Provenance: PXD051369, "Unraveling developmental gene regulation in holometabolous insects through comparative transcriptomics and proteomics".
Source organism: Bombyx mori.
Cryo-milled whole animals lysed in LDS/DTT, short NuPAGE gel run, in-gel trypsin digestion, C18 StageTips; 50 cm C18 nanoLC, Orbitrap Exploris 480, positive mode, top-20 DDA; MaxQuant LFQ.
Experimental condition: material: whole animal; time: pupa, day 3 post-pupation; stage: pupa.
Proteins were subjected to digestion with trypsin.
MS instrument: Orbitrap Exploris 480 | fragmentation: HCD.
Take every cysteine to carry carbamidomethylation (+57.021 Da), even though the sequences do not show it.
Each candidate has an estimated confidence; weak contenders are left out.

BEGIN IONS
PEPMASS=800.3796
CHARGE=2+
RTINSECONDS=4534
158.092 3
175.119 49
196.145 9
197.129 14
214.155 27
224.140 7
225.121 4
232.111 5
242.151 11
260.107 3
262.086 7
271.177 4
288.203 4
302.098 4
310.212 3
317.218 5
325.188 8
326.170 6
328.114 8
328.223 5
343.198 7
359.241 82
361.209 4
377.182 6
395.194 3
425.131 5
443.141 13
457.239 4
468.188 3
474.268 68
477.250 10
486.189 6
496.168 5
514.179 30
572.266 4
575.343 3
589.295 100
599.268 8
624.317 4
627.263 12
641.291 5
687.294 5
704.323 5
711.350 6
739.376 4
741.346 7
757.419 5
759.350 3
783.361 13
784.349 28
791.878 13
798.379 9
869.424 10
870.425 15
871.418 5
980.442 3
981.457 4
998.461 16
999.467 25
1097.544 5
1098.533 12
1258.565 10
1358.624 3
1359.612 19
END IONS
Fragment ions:
317.218,y3
477.250,y4
624.317,y5
711.350,y6
798.379,y7
869.424,y8
998.461,y9
242.151,b2
343.198,b3
980.442,y9-H2O
224.140,b2-H2O
225.121,b2-NH3
325.188,b3-H2O
326.170,b3-NH3
214.155,a2
Top hit: QLTCVEASSFCGLK (prob. 0.99)
PTMs: only the fixed ones | Molecular formula: C67H110N18O23S2 | Precursor mass error: +0.9 ppm | Explained intensity: 17% | Backbone bonds with an ion: 9 of 13 | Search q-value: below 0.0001 | Precursor neutral mass: 1598.745 Da | Order not fixed by the main ion series: Q1-L2, C4-V5, G12-K14